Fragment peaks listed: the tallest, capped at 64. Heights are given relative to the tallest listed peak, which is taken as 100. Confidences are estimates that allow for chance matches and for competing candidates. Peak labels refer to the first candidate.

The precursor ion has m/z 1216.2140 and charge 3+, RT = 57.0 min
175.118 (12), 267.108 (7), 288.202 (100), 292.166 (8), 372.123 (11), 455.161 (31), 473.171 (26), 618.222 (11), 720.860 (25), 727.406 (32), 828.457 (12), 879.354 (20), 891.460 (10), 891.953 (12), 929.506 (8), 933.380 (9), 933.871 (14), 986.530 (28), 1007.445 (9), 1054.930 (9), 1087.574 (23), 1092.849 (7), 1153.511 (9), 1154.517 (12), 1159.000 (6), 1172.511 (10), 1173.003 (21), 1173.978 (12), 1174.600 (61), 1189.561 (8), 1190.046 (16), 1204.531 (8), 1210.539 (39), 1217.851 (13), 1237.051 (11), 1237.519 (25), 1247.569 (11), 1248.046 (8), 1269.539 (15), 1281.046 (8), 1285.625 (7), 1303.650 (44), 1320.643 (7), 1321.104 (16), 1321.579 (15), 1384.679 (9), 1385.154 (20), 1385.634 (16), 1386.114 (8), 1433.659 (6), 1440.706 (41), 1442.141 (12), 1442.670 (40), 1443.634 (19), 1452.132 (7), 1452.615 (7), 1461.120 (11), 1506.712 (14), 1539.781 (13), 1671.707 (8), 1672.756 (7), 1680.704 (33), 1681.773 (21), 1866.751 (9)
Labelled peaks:
175.118	y1 +R
288.202	y2 +I
727.406	y6
828.457	y7 +T
929.506	y8 +T
986.530	y9 +G
1087.574	y10 +T
1174.600	y11 +S
1303.650	y12 +E
1440.706	y13 +H
720.860	y13++
1539.781	y14 +V
891.460	y16++ +LE
1189.561	y21++
1442.141	y25++
372.123	b3 +C(pyrocam)EV
473.171	b4 +T
879.354	b7 +YKD
1007.445	b8 +K
1154.517	b9 +F
1269.539	b10 +D
933.380	b15++
1172.511	b19++
1285.625	y12-H2O
1433.659	y25-NH3++
455.161	b4-H2O
618.222	b5-H2O
1452.132	b25-NH3++
1671.707	b29-NH3++
1210.539	parent-NH3+++
267.108	internal-HE
292.166	internal-YK
1173.003	b19++ iso1
Candidate sequences: {"C(pyrocam)EVTYKDKFDSC(cam)SFDLEVHESTGTTPNIDIR": "more likely than not"}

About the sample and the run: Species of origin: Mus musculus. Conditions of this sample: material: tibialis anterior muscle (pooled); extract: diGly (K-ε-GG) ubiquitin remnant peptide enrichment. The enzyme used for digestion was trypsin. Mass spectrometer: Orbitrap Fusion Lumos. Fragmentation method: HCD.